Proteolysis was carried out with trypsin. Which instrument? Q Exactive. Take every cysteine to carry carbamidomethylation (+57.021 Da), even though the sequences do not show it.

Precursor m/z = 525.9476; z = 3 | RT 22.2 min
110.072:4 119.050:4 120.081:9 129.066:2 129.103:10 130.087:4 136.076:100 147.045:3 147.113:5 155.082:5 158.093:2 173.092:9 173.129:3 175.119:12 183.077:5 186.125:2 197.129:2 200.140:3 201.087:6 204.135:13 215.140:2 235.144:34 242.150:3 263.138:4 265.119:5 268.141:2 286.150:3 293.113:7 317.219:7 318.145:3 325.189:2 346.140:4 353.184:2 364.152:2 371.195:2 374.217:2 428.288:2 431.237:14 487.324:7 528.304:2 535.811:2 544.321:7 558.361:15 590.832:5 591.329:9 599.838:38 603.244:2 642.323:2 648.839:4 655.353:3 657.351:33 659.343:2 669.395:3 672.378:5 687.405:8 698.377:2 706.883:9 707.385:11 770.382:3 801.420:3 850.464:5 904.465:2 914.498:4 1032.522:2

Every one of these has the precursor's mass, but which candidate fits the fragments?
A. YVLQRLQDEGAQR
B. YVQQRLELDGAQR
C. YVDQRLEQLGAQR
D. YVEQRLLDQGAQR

C; YVDQRLEQLGAQR.

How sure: secure, 99%
What each peak is:
175.119: y1 +R
374.217: y3 +AQ
431.237: y4 +G
544.321: y5 +L
672.378: y6 +Q
801.420: y7 +E
914.498: y8 +L
535.811: y9²⁺ +R
599.838: y10²⁺ +Q
657.351: y11²⁺ +D
706.883: y12²⁺ +V
263.138: b2 +YV
904.465: b7
1032.522: b8 +Q
158.093: y1-NH3
286.150: y2-NH3
655.353: y6-NH3
590.832: y10-H2O²⁺
591.329: y10-NH3²⁺
648.839: y11-NH3²⁺
698.377: y12-NH3²⁺
235.144: a2
129.066: internal-GA
242.150: internal-QL
353.184: internal-LEQ-H2O
371.195: internal-LEQ
136.076: immonium Y
707.385: y12²⁺ M+1